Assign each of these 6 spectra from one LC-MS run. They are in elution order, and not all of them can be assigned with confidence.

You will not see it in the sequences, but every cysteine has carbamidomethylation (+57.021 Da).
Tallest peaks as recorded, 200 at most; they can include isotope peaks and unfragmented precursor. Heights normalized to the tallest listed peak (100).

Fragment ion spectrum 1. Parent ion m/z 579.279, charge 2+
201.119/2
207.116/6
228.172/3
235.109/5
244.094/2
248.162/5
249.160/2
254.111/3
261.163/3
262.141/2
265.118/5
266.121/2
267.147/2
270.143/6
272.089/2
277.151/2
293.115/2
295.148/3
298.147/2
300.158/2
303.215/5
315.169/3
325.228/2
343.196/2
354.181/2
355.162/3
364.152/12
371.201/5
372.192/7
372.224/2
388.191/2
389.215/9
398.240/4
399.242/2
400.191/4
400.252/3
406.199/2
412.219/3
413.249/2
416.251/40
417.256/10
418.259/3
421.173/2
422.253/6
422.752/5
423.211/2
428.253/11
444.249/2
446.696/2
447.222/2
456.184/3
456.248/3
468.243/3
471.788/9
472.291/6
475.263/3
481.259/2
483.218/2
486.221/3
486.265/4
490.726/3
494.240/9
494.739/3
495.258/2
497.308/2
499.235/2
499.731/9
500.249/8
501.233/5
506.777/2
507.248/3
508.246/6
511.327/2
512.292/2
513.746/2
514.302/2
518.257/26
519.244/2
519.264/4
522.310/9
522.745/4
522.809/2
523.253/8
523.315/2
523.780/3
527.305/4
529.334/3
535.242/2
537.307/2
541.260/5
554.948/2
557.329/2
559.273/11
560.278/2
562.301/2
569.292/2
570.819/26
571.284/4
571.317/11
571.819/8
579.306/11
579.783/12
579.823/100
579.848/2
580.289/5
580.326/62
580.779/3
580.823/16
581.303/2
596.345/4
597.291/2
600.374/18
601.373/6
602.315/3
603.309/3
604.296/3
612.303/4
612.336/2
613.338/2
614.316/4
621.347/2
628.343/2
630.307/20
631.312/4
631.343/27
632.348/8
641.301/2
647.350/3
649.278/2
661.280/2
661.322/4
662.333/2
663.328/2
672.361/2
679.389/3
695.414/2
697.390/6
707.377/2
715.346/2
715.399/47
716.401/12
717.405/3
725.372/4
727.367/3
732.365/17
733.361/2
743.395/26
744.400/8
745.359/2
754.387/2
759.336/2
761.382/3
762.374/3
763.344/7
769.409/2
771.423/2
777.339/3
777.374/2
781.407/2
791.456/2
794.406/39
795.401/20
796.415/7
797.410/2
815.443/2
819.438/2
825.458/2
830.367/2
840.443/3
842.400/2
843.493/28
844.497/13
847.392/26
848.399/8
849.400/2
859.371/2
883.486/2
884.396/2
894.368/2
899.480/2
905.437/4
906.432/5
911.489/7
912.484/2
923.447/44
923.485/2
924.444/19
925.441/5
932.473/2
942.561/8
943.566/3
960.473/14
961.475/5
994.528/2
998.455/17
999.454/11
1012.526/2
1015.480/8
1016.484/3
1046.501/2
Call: AYEYIEQNK, very likely, 90%
Molecular formula: C52H76N12O18
Bond coverage: 5 of 8
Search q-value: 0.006
Assigned peaks:
  207.116 a2
  235.109 b2
  364.152 b3
  372.192 y3-NH3
  389.215 y3
  406.199 int. EYI
  500.249 y4-H2O
  501.233 y4-NH3
  518.257 y4
  519.264 y4+i
  535.242 y8-NH3^2
  614.316 y5-NH3
  631.343 y5
  632.348 y5+i
  777.374 y6-NH3
  794.406 y6
  905.437 y7-H2O
  906.432 y7-NH3
  923.447 y7
  924.444 y7+i
  925.441 y7+2i

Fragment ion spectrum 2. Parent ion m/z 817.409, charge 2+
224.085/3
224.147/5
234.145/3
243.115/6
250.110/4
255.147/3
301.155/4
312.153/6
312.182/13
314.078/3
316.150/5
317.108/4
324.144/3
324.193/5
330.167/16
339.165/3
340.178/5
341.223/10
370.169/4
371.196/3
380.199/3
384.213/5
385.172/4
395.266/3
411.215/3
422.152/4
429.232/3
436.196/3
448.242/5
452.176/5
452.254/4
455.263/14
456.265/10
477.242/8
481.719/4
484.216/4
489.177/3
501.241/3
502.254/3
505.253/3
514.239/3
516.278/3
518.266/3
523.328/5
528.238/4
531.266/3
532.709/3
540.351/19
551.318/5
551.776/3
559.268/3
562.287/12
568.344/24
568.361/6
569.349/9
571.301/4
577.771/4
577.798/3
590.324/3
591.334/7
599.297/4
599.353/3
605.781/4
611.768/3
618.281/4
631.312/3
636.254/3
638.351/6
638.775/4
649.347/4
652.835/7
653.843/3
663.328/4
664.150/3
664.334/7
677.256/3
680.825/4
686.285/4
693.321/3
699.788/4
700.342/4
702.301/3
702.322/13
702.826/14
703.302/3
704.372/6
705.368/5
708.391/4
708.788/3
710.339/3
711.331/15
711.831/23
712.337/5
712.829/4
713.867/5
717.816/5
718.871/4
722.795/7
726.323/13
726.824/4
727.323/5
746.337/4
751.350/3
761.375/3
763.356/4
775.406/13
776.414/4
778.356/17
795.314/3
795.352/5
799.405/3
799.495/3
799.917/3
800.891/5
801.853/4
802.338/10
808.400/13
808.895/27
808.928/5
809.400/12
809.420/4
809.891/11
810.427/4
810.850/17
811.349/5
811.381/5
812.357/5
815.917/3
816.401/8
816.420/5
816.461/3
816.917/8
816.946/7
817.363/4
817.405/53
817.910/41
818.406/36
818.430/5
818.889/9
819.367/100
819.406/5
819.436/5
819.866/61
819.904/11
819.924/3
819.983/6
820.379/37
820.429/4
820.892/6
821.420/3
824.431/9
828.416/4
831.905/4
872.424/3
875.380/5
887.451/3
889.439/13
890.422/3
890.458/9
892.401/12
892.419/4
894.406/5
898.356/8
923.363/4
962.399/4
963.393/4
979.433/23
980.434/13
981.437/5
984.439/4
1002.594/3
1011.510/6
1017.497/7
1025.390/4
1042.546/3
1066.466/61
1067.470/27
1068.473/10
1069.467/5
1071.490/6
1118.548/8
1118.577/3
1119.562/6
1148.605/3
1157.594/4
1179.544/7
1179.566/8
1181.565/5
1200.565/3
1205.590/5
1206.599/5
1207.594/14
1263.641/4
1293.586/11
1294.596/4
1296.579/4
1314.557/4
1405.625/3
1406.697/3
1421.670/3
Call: LVQNLSSNDTNDVSK, near certain, 99%
Molecular formula: C66H112N20O28
Bond coverage: 11 of 14
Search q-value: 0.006
Assigned peaks:
  234.145 y2
  317.108 int. SND
  324.193 b3-NH3
  341.223 b3
  448.242 y4
  455.263 b4
  540.351 a5
  551.318 b5-NH3
  562.287 y5
  568.344 b5
  569.349 b5+i
  638.351 b6-NH3
  638.775 y12-NH3^2
  663.328 y6
  702.322 y13-H2O^2
  702.826 y13-NH3^2
  711.331 y13^2
  711.831 y13^2+i
  712.337 y13^2+2i
  778.356 y7
  808.400 precursor-H2O^2
  808.895 precursor-NH3^2
  809.400 precursor-NH3^2+i
  817.405 precursor^2
  817.910 precursor^2+i
  818.406 precursor^2+2i
  875.380 y8-NH3
  892.401 y8
  962.399 y9-NH3
  963.393 y9-NH3+i
  979.433 y9
  980.434 y9+i
  981.437 y9+2i
  1066.466 y10
  1067.470 y10+i
  1068.473 y10+2i
  1179.544 y11
  1293.586 y12
  1294.596 y12+i
  1421.670 y13

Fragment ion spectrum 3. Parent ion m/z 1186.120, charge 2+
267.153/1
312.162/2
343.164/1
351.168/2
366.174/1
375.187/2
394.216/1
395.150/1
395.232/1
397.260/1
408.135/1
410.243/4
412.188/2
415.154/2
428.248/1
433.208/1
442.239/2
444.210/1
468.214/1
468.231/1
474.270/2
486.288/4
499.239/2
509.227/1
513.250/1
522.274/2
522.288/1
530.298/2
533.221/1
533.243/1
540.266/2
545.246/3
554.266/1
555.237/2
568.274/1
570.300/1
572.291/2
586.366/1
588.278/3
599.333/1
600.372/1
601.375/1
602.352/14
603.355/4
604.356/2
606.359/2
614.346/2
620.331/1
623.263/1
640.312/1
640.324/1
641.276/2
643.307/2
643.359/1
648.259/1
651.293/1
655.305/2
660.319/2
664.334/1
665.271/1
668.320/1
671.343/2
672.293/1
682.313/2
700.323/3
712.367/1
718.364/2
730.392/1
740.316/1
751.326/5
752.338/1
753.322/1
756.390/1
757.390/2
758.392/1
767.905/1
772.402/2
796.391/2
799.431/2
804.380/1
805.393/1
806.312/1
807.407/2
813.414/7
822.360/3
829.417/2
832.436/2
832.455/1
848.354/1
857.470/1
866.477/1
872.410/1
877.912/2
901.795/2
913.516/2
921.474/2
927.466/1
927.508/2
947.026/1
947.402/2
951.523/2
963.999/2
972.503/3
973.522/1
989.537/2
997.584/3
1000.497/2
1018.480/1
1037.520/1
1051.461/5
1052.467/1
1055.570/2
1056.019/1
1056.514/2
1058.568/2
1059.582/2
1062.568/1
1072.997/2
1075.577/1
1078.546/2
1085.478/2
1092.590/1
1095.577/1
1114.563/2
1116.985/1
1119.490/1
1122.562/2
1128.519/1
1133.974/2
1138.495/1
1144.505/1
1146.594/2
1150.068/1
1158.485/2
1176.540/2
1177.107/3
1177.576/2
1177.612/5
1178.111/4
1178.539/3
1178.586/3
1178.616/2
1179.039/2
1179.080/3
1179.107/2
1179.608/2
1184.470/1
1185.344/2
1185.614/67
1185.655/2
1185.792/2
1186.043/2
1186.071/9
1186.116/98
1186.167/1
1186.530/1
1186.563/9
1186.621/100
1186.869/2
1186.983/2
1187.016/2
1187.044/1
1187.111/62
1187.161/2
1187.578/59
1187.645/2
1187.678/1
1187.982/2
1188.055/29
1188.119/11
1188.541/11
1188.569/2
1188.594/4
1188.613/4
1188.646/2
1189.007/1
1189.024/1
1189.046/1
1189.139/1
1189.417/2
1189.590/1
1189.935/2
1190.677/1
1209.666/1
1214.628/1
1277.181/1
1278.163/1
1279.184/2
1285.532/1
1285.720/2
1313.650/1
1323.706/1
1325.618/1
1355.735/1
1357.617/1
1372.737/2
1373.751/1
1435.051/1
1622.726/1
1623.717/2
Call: QDQLSQIWSQVNLTQPGTLSK, toss-up, 50% or other, toss-up, 50%
Assigned peaks:
  428.248 int. VNLT
  444.210 int. DQLS
  468.214 b4-NH3
  554.266 b5-H2O
  555.237 b5-NH3
  602.352 y6
  603.355 y6+i
  604.356 y6+2i
  643.359 y12^2
  682.313 b6-H2O
  700.323 b6
  796.391 b7-NH3
  813.414 b7
  927.508 y9-NH3
  1055.570 y19-H2O^2
  1058.568 y10
  1177.107 precursor-H2O^2
  1177.612 precursor-NH3^2
  1178.111 precursor-NH3^2+i
  1178.616 precursor-NH3^2+2i
  1186.116 precursor^2
  1285.720 y12
  1313.650 b11
  1355.735 y13-NH3
  1372.737 y13
  1373.751 y13+i

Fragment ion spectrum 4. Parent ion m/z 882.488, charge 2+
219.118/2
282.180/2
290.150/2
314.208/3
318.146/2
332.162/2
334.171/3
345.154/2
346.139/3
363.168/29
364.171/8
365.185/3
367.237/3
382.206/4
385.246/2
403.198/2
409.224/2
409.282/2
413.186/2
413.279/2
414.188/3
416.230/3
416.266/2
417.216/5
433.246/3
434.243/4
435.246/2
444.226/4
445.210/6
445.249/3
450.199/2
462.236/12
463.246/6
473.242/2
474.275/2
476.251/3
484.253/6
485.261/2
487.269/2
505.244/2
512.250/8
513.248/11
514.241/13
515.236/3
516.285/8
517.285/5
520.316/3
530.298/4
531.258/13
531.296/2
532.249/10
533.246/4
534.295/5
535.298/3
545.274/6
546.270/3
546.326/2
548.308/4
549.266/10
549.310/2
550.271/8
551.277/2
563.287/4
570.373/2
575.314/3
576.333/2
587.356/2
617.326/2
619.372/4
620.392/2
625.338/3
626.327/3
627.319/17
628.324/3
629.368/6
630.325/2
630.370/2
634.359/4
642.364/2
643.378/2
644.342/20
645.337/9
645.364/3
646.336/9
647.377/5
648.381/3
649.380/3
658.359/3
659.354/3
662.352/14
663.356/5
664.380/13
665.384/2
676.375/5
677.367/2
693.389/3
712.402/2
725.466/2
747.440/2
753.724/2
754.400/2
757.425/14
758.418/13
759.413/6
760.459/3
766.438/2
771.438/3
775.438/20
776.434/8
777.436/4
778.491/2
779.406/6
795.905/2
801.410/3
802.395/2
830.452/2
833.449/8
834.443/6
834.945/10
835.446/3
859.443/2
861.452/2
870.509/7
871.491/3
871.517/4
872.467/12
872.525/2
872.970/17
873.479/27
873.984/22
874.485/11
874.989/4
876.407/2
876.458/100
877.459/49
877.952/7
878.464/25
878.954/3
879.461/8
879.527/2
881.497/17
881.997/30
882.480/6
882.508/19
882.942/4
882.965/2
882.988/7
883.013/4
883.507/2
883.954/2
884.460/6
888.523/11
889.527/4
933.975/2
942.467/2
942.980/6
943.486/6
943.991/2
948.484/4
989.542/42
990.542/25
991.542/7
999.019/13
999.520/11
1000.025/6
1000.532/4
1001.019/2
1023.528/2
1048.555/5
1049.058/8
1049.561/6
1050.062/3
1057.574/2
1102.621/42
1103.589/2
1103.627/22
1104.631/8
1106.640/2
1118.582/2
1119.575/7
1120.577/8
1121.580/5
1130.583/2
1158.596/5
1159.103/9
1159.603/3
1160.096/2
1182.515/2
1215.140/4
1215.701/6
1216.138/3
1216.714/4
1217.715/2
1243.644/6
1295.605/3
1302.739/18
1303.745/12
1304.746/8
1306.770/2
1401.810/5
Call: unidentified

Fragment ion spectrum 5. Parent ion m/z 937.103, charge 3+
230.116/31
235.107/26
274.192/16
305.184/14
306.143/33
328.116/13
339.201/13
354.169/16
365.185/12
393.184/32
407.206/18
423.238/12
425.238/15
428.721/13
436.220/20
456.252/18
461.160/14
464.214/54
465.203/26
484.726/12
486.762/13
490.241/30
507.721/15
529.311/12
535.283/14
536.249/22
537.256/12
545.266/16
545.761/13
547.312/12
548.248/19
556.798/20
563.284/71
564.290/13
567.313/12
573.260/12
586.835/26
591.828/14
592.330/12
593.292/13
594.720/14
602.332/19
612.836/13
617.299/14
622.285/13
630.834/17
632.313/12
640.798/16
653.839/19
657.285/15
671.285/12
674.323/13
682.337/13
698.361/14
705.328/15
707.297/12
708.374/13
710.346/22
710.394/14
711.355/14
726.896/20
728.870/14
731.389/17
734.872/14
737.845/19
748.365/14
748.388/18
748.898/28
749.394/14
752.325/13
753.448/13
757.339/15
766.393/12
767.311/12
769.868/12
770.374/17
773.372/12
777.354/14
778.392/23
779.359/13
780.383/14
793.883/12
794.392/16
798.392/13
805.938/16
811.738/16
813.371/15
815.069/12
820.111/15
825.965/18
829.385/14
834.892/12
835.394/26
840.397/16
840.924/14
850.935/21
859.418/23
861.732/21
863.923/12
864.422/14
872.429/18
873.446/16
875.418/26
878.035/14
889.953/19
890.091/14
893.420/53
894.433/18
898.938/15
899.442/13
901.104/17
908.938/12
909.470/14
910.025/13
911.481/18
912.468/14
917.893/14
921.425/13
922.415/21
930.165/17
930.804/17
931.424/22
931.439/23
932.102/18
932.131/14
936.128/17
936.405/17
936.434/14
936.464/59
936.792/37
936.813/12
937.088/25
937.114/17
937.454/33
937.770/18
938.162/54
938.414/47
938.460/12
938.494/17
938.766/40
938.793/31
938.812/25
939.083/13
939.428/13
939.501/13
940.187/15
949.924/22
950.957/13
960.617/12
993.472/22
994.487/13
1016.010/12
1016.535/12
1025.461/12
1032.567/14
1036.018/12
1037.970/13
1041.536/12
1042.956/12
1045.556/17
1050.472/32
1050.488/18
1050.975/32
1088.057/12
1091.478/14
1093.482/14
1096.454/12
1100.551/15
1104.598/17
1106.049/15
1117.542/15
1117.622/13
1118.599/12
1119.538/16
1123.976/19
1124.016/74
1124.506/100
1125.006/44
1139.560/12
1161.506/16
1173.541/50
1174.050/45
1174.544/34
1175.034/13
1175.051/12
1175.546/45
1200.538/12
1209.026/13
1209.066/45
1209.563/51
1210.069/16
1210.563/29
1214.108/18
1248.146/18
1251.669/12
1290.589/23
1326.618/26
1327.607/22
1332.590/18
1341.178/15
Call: none found

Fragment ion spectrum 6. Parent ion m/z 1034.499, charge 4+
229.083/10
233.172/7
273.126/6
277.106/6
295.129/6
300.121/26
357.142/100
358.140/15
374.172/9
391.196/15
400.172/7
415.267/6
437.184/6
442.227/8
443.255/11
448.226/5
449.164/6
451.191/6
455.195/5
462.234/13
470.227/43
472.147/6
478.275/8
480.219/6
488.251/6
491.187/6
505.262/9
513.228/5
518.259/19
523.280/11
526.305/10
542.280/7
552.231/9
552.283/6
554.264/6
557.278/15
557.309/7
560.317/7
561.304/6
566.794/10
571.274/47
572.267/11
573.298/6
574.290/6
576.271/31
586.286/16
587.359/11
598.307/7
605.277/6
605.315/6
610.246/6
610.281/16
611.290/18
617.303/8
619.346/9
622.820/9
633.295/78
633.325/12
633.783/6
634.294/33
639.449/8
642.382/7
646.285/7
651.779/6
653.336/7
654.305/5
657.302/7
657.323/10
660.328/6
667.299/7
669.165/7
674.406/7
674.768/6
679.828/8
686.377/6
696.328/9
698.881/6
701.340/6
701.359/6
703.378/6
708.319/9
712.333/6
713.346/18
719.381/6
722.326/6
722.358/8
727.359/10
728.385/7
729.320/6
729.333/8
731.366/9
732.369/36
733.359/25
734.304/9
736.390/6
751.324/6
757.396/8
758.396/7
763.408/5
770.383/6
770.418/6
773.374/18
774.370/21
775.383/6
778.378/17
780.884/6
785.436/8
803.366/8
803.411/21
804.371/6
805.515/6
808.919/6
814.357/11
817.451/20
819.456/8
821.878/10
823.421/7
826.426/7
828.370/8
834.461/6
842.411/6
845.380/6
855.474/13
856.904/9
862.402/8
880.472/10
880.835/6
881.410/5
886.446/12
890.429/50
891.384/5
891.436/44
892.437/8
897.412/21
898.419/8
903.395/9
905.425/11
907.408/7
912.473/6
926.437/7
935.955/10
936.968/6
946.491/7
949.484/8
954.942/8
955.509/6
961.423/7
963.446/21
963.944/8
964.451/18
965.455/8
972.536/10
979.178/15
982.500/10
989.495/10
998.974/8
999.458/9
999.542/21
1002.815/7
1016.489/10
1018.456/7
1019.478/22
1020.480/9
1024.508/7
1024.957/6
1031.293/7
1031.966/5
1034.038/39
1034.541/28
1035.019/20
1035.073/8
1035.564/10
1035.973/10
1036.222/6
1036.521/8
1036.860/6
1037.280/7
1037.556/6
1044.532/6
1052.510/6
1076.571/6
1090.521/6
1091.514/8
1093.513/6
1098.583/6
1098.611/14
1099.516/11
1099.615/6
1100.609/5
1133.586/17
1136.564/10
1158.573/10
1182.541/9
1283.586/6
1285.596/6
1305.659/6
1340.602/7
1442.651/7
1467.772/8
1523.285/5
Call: no confident match

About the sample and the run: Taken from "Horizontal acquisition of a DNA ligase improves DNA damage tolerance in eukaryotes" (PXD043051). The sample originates from Adineta vaga. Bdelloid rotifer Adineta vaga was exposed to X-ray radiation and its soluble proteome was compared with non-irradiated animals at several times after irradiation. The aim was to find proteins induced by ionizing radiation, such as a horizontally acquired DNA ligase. Recorded for this sample: material: whole animal soluble protein extract. Enzymatic digestion was performed using trypsin. Tandem mass spectra were obtained on timsTOF Pro.